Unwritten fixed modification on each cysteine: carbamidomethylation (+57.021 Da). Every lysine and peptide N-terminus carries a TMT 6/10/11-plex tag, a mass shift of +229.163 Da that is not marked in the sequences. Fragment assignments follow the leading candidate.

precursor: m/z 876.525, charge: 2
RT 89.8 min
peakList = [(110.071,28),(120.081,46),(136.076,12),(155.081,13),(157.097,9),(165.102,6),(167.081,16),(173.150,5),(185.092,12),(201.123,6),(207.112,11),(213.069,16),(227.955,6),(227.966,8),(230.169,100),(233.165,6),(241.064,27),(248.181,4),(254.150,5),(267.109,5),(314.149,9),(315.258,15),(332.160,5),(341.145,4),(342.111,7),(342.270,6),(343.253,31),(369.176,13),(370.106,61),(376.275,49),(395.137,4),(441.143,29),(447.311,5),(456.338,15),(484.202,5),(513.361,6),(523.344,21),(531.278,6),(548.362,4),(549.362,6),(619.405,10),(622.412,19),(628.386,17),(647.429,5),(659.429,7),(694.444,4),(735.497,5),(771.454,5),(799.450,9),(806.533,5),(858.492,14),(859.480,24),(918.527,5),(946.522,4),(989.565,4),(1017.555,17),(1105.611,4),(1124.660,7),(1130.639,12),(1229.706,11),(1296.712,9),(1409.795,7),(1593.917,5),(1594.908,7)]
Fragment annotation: 376.28 (y1), 523.34 (y2), 622.41 (y3), 735.50 (y4), 806.53 (y5), 1124.66 (y8), 1296.71 (y10), 1409.80 (y11), 343.25 (b1), 456.34 (b2), 513.36 (b3), 628.39 (b4), 799.45 (b6), 946.52 (b7), 1017.56 (b8), 1130.64 (b9), 1229.71 (b10), 315.26 (a1), 771.45 (a6), 918.53 (a7), 989.57 (a8), 120.08 (imm F), 230.17 (cleaved tag)
Assignment: IIGDGNFAIVFK
Certainty: 0.99
Modified residues: only the fixed ones
Calculated monoisotopic mass: 1751.0387 Da
Bond coverage: 10 of 11
Protein match: Serine/threonine-protein kinase CG17528 (CG17528, Q7PLI7)
Precursor neutral mass: 1751.035 Da
Residues the ladder does not order: G5-N6

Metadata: The biological material was derived from Drosophila melanogaster. Proteolytic enzyme: trypsin. Fragmentation by HCD; spectra measured on Orbitrap Fusion.